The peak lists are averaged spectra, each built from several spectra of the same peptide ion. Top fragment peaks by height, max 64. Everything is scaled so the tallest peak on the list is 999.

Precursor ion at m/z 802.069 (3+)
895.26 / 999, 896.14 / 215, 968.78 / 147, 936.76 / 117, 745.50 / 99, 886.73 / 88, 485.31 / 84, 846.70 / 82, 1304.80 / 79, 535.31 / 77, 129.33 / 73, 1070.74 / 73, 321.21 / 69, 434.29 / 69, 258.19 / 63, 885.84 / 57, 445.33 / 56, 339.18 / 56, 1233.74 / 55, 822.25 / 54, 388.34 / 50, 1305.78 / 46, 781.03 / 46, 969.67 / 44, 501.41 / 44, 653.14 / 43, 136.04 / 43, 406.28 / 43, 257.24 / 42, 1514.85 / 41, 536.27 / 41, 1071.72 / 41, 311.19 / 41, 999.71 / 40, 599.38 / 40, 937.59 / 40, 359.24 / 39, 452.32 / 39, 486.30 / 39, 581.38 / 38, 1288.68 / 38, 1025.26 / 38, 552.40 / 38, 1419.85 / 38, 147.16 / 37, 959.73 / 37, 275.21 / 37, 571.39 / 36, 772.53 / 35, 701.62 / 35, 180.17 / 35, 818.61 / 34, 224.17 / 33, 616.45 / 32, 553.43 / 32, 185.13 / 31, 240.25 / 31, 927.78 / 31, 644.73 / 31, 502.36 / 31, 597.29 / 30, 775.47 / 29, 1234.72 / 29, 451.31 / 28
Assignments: 147.16 (y1) | 275.21 (y2) | 388.34 (y3) | 501.41 (y4) | 772.53 (y6) | 999.71 (y8) | 1070.74 (y9) | 1233.74 (y10) | 1304.80 (y11) | 653.14 (y11^2) | 1419.85 (y12) | 846.70 (y16^2) | 968.78 (y18^2) | 1025.26 (y19^2) | 745.50 (y21^3) | 257.24 (y2-H2O) | 258.19 (y2-NH3) | 339.18 (b4-NH3) | 451.31 (b5-H2O) | 452.32 (b5-NH3) | 895.26 (y17^2 or b18^2) | 1071.72 (y9 isotope) | 1234.72 (y10 isotope) | 1305.78 (y11 isotope)
Putative IDs: {"NGPSLM(ox)PGGSADAYANIRDILQK": 0.99}
Theoretical neutral mass: 2403.1853 Da | Intensity explained: 53% | Backbone bonds with an ion: 14 of 22 | Stretches of unproven order: N1-G2, P3-S4, M6-P7, G8-A11, N16-I17, R18-D19

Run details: organism=Zea mays. MS2 fragmentation method: HCD. Fragments were measured at unit resolution, so match them within 0.5 m/z.